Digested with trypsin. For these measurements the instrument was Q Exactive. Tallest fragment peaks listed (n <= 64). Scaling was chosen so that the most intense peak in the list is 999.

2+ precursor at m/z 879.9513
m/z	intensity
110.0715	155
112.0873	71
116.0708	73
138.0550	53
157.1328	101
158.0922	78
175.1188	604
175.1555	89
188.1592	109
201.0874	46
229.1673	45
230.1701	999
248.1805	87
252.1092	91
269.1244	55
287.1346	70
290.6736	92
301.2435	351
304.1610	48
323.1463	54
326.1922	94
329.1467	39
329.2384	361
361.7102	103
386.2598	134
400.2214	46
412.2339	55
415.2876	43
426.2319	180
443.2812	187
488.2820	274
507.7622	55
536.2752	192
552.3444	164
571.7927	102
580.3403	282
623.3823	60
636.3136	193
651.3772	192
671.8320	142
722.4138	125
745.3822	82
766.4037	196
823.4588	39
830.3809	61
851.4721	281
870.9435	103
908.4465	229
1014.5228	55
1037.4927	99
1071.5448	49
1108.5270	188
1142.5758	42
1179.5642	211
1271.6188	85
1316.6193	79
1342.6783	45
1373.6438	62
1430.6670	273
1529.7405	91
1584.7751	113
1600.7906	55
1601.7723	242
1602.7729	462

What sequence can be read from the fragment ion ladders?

Precursor m/z 879.9513, charge 2+, neutral mass 1757.888 Da.

y series, C-terminal residue first, counted from water plus a proton (19.018):
y1 175.1188: +156.1010 = R
y2 304.1610: +129.0422 = E
y4 488.2820: +184.1210 = perhaps A + L/I (order unknown)
y? 745.3822: +257.1002 = perhaps A + W, or C(+57.02) + P, or E + Q (order unknown)
y? 908.4465: +163.0643 = Y
y? 1037.4927: +129.0462 = E
y? 1108.5270: +71.0343 = A
y? 1179.5642: +71.0372 = A
y? 1316.6193: +137.0551 = H
y? 1373.6438: +57.0245 = G
y? 1430.6670: +57.0232 = G
Going from the last y ion to the whole peptide (MH+): 328.23 = V with the terminal +229.16

b series from the N-terminal end, starting value H+ (1.007):
b1 329.2384: +328.2311 = V with the terminal +229.16
b2 386.2598: +57.0214 = G
b3 443.2812: +57.0214 = G
b4 580.3403: +137.0591 = H
b5 651.3772: +71.0369 = A
b6 722.4138: +71.0366 = A
b8 1014.5228: +292.1090 = perhaps E + Y (order unknown)
b9 1071.5448: +57.0220 = G
b10 1142.5758: +71.0310 = A
b11 1271.6188: +129.0430 = E
b? 1584.7751: +313.1563 = a gap that this step does not resolve
Whole peptide (MH+, less water) minus the last b ion: 156.11 = R

These singly charged ions give only part of the sequence: [TMT6plex]-VGGHAAEYGAE[184.1210]ER.

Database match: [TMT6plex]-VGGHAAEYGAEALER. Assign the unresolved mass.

AL weighs 184.121, for the gap of 184.1210.
Calculated mass 1757.890 Da; observed 1757.888 Da.

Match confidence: 99%
Peak annotations: [(110.0715, "H immonium"), (112.0873, "R-NH3 immonium"), (158.0922, "y_1-NH3"), (175.1188, "y_1"), (201.0874, "internal-AE"), (230.1701, "cleaved tag"), (252.1092, "internal-GGH"), (287.1346, "y_2-NH3"), (301.2435, "a_1"), (304.1610, "y_2"), (323.1463, "internal-GGHA"), (329.1467, "internal-GAEA"), (329.2384, "b_1"), (386.2598, "b_2"), (400.2214, "y_3-NH3"), (415.2876, "a_3"), (426.2319, "b_7++"), (443.2812, "b_3"), (488.2820, "y_4"), (507.7622, "b_8++"), (536.2752, "b_9++"), (552.3444, "a_4"), (571.7927, "b_10++"), (580.3403, "b_4"), (623.3823, "a_5"), (636.3136, "b_11++"), (651.3772, "b_5"), (671.8320, "b_12++"), (722.4138, "b_6"), (745.3822, "y_7"), (870.9435, "prec-H2O++"), (908.4465, "y_8"), (1014.5228, "b_8"), (1037.4927, "y_9"), (1071.5448, "b_9"), (1108.5270, "y_10"), (1142.5758, "b_10"), (1179.5642, "y_11"), (1271.6188, "b_11"), (1316.6193, "y_12"), (1373.6438, "y_13"), (1430.6670, "y_14"), (1584.7751, "b_14")]